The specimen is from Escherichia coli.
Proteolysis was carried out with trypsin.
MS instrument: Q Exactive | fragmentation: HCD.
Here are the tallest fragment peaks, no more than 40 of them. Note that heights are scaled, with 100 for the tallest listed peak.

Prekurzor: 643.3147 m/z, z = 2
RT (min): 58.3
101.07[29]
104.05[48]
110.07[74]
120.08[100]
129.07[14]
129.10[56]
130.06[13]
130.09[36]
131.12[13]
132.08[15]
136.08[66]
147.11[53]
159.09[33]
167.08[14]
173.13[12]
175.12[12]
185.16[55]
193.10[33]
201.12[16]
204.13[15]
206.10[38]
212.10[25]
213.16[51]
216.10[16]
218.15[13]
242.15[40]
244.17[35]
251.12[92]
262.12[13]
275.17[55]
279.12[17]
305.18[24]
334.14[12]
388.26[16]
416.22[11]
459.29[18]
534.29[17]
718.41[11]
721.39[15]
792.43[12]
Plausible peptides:
1) MFNTAFDALGAK (confidence 99%)
Modified residues: none; Molecular formula: C58H88N14O17S; Precursor mass error: -1.9 ppm; Bond coverage: 8 of 11; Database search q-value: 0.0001; Source protein: Glutathionyl-hydroquinone reductase YqjG (yqjG, P42620); Position in protein: 155-166; Protein's organism: Escherichia coli; Observed mass: 1284.615 Da; Residues whose order the peaks leave open: M1-F2, N3-T4, F6-D7
Fragment assignments: imm. F (120.08) | a2 (251.12) | y1-H2O (129.10) | y3 (275.17) | y1 (147.11) | imm. M (104.05) | internal-ALG (242.15) | y1-NH3 (130.09) | y5 (459.29) | b2 (279.12) | y4 (388.26) | y2-NH3 (201.12) | y7 (721.39) | y2 (218.15) | y8 (792.43) | internal-AFD (334.14)